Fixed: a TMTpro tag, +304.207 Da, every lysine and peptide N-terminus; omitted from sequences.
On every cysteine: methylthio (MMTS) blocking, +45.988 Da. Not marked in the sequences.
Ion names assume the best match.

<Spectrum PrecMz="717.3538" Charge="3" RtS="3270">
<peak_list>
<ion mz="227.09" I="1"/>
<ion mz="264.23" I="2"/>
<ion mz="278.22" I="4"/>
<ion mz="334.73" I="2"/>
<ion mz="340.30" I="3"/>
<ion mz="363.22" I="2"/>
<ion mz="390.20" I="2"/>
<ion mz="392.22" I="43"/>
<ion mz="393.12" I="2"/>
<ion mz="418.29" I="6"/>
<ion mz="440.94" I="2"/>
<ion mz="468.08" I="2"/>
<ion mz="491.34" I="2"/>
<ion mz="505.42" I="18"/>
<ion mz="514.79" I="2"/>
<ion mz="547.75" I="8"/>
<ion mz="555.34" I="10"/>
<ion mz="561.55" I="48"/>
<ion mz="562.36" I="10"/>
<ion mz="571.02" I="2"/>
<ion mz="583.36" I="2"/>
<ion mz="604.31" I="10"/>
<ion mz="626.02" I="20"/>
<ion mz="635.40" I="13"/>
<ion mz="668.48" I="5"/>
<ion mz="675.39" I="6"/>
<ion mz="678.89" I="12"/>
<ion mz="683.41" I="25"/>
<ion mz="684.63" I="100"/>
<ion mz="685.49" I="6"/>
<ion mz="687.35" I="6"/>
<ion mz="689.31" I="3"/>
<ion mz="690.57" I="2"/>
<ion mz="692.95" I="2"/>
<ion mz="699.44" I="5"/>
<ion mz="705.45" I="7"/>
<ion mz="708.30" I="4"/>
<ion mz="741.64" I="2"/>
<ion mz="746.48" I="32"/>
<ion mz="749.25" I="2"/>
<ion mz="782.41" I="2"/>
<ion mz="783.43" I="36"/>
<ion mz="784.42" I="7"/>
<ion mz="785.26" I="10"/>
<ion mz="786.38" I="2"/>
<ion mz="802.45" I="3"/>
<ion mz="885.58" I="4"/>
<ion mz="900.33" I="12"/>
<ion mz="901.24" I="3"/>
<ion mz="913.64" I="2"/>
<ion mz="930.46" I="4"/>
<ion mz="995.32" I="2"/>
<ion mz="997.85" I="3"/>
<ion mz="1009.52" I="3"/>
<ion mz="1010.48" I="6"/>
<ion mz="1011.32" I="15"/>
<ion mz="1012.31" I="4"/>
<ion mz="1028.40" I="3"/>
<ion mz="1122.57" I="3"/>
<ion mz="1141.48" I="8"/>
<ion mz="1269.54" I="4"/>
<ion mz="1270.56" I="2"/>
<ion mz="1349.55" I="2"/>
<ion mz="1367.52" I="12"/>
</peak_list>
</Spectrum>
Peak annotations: {"278.22": "b2++", "334.73": "b3++", "363.22": "y3", "390.20": "a1", "392.22": "b4++", "418.29": "b1", "505.42": "b6++", "555.34": "b2", "626.02": "b8++", "635.40": "y12-H3PO4++", "668.48": "b3", "683.41": "b9++", "684.63": "precursor-H3PO4+++", "687.35": "y7-H3PO4", "746.48": "b11-H3PO4++", "783.43": "b4", "784.42": "b4 isotope", "785.26": "y7", "802.45": "y8-H3PO4", "885.58": "b13-H2O++", "900.33": "y8", "901.24": "y8 isotope", "930.46": "y9-H3PO4", "1009.52": "b6", "1011.32": "y9-NH3", "1012.31": "y9-NH3 isotope", "1028.40": "y9", "1122.57": "b7", "1141.48": "y10", "1269.54": "y12-H3PO4", "1349.55": "y12-H2O", "1367.52": "y12"}
Best match: IHIDPEIQDGS(+79.97)PTTSR
Estimated confidence: near certain, 98%
Monoisotopic mass: 2149.0377 Da
Precursor error: +0.9 ppm
Bond coverage: 9 of 15
Source protein: PDZ and LIM domain protein 4 (PDLIM4, P50479)
Protein positions: 102-117
Protein's organism: Homo sapiens
Residues whose order the peaks leave open: P5-E6, G10-T13, T14-R16

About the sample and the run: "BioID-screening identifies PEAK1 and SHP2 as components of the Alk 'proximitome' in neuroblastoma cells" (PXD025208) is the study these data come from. Sample species: Homo sapiens. Protease used: trypsin. Mass spectrometer: Orbitrap Fusion Lumos. Fragmentation method: CID. Fragments were measured at unit resolution, so match them within 0.5 m/z.